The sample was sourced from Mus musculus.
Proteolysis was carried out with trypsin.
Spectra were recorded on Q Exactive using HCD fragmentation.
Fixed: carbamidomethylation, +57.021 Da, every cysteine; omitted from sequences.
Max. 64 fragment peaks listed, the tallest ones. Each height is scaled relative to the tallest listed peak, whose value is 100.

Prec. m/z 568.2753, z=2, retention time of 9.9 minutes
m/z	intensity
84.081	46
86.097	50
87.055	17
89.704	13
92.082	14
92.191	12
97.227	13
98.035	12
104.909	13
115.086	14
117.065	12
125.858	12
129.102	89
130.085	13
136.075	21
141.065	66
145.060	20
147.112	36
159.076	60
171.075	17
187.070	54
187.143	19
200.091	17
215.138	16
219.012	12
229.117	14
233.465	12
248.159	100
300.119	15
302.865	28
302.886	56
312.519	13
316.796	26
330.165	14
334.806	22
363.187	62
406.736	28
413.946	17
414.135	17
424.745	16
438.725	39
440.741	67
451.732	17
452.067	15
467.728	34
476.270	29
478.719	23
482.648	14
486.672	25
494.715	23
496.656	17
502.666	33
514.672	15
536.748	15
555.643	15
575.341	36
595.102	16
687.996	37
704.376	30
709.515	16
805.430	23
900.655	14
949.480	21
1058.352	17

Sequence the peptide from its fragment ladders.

Precursor m/z 568.2753 at 2+ works out to 1134.536 Da neutral mass.

For the y series, read from the C-terminus and start from water plus a proton (19.018):
y1 147.112: +128.094 = K
y2 248.159: +101.047 = T
y3 363.187: +115.028 = D
y4 476.270: +113.083 = L/I
y5 575.341: +99.071 = V
y6 704.376: +129.035 = perhaps E
y7 805.430: +101.054 = T
y9 949.480: +144.050 = perhaps G + S (order unknown)
From the final y ion to the full peptide (MH+): 186.06 = perhaps W, or A + D, or E + G (order unknown)

Sequence with mass gaps: [gap 186.06][gap 144.050]T[gap 129.035]VLDTK. L stands for leucine or isoleucine, which have the same mass.

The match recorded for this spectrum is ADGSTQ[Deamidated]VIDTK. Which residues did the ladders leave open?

Gap 186.06 -> AD (186.064)
Gap 144.050 -> GS (144.053)
Gap 129.035 -> Q[Deamidated] (129.043)
The whole peptide comes to 1134.540 Da, against 1134.536 measured.

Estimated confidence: confident
Peak assignments: imm. K-NH3 = 84.08; imm. L/I = 86.10; y1-H2O = 129.10; y1-NH3 = 130.09; y1 = 147.11; a2 = 159.08; b2 = 187.07; y2 = 248.16; internal TQ[Deamidated]V = 330.17; y3 = 363.19; y4 = 476.27; y5 = 575.34; y6 = 704.38; y7 = 805.43; y9 = 949.48